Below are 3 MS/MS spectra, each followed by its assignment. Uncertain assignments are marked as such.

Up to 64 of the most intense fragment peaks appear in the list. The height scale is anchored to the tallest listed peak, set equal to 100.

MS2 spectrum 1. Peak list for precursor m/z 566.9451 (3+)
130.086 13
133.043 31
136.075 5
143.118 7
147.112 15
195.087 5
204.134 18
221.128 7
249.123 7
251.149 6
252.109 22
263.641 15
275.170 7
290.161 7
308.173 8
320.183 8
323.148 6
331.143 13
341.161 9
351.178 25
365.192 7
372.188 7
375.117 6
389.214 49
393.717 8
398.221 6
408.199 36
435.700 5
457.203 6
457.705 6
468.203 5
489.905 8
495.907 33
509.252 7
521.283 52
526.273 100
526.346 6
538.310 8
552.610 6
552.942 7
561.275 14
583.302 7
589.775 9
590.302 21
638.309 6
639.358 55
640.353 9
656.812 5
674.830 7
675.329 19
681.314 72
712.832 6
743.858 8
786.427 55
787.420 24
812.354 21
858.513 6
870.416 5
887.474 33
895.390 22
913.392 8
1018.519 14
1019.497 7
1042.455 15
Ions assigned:
- y1+ +K, 147.112
- y2+ +G, 204.134
- y3+ +A, 275.170
- y4+ +N, 389.214
- y5+ +H, 526.273
- y5++, 263.641
- y6+ +L, 639.358
- y6++, 320.183
- y7+ +F, 786.427
- y7++, 393.717
- y8+ +T, 887.474
- y9+ +M, 1018.519
- y10++ +C[+57.0215], 589.775
- y12++ +GI, 674.830
- y13+++ +H, 495.907
- b3+ +[+43.0058]-GLH, 351.178
- b4+ +G, 408.199
- b5+ +I, 521.283
- b6+ +C[+57.0215], 681.314
- b6++, 341.161
- b7+ +M, 812.354
- b8+ +T, 913.392
- b8++, 457.203
- b12++, 712.832
- y1-NH3+, 130.086
- y4-NH3+, 372.188
- y5-NH3+, 509.252
- b8-H2O+, 895.390
- b9-H2O+, 1042.455
- precursor-NH3+++, 561.275
- int HG, 195.087
- int TF-CO, 221.128
- int TF, 249.123
- int LH, 251.149
- int HN, 252.109
- int LHG, 308.173
- int HNA, 323.148
- int GIC[+57.0215], 331.143
- int LHN, 365.192
- int FLH, 398.221
- int HGIC[+57.0215], 468.203
- imm. C(cam), 133.043
- b8++ iso1, 457.705
Candidates:
- [+43.0058]-GLHGIC[+57.0215]MTFLHNAGK 85%
Chemical formula: C73H115N23O20S2
Explained intensity: 83%
Bonds covered: 13 of 14
Organism: Mus musculus
Precursor neutral mass: 1697.813 Da
Order not shown by the fragments: G1-L2

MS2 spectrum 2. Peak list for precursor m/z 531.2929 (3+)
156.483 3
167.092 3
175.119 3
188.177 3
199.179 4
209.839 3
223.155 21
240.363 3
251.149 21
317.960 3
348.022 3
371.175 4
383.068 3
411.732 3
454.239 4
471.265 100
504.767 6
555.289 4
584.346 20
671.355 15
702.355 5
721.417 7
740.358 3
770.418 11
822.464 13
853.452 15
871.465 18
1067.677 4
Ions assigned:
- y1+ +R, 175.119
- y5+, 471.265
- y6+ +I, 584.346
- y7+ +H, 721.417
- y8+ +T, 822.464
- y8++, 411.732
- b2+ +HL, 251.149
- b6+, 671.355
- b7+ +V, 770.418
- b8+ +T, 871.465
- b9++ +H, 504.767
- y5-NH3+, 454.239
- b8-H2O+, 853.452
- a2+, 223.155
Candidates:
- HLGYSLVTHIPAGAR 99%
Chemical formula: C72H114N22O19
Explained intensity: 85%
Bonds covered: 7 of 14
Organism: Mus musculus
Precursor neutral mass: 1590.857 Da
Order not shown by the fragments: H1-L2, G3-L6, P11-A14

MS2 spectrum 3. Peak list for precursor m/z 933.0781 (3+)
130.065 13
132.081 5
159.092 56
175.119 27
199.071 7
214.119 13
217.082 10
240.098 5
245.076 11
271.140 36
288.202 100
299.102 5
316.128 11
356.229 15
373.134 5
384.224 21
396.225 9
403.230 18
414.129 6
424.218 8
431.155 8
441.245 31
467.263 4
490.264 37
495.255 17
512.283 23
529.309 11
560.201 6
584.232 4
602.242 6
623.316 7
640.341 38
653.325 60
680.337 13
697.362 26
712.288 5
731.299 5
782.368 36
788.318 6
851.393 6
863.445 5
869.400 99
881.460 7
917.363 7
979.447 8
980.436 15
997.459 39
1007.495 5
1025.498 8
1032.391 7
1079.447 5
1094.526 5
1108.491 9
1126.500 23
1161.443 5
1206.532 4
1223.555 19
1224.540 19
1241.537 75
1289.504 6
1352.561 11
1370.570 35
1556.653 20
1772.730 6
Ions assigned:
- y1+ +R, 175.119
- y2+ +I, 288.202
- y3+ +D, 403.230
- y4+ +S, 490.264
- y5+ +Y, 653.325
- y6+ +E, 782.368
- y7+ +S, 869.400
- y8+ +Q, 997.459
- y9+ +E, 1126.500
- y10+ +D, 1241.537
- y11+ +E, 1370.570
- y12+ +W, 1556.653
- y14+ +SE, 1772.730
- y19++, 1079.447
- b2+ +[+57.0215]-VG, 214.119
- b3+ +G, 271.140
- b4+ +L, 384.224
- b5+ +G, 441.245
- b6+ +A, 512.283
- b7+ +Q, 640.341
- b8+ +G, 697.362
- b12+, 1025.498
- y7-H2O+, 851.393
- y8-H2O+, 979.447
- y8-NH3+, 980.436
- y9-H2O+, 1108.491
- y11-H2O+, 1352.561
- b7-NH3+, 623.316
- b8-NH3+, 680.337
- b10-H2O+, 863.445
- b12-H2O+, 1007.495
- b13-H2O+, 1094.526
- b14-H2O+, 1223.555
- b14-NH3+, 1224.540
- a4+, 356.229
- int SE-H2O, 199.071
- int SE, 217.082
- int ED, 245.076
- int EW, 316.128
- int DEQ, 373.134
- int WED, 431.155
- int EWED, 560.201
- imm. W, 159.092
Candidates:
- [+57.0215]-VGGLGAQGPSGSSEWEDEQSEYSDIR 65%
Precursor neutral mass: 2796.212 Da

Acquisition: Digestion enzyme: trypsin. Measured on Q Exactive (HCD).